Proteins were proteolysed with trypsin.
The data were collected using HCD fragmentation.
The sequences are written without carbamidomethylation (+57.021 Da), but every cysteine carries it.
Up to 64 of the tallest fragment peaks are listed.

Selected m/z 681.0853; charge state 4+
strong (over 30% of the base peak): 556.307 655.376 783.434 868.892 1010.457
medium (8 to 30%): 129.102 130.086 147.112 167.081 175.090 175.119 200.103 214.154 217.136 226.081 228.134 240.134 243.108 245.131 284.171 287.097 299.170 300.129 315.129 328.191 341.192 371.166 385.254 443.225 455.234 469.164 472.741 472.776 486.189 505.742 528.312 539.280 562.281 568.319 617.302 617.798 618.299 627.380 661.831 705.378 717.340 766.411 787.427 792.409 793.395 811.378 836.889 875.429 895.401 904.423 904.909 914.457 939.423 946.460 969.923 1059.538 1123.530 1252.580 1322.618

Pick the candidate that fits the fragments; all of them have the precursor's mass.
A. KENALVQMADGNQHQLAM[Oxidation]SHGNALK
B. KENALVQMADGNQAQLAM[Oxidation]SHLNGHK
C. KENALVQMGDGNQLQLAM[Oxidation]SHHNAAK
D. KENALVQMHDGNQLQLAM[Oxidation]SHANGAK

B; KENALVQMADGNQAQLAM[Oxidation]SHLNGHK. Matches (b and y ions) = 9 for A, 16 for B, 8 for C and 8 for D.

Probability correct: 99%
Peak annotations: b5 = 556.31; b6 = 655.38; b7 = 783.43; y7 = 792.41; y17++ = 904.42; a5 = 528.31; b4 = 443.23; y4 = 455.23; VQ internal = 228.13; y12++ = 661.83; y5 = 568.32; b5-NH3 = 539.28; y1-H2O = 129.10; QA internal = 200.10; y6 = 705.38; y3 = 341.19; a6 = 627.38; b6++ = 328.19; b7-NH3 = 766.41; DGN internal = 287.10; y1 = 147.11; y10++ = 562.28; GNQA internal = 371.17; y1-NH3 = 130.09; NQ internal = 243.11; y11-NH3++ isotope = 618.30; y11-NH3++ = 617.80; ENA internal = 315.13; y9++ = 505.74; y2 = 284.17; NAL internal = 299.17; b2-H2O = 240.13; GNQ internal = 300.13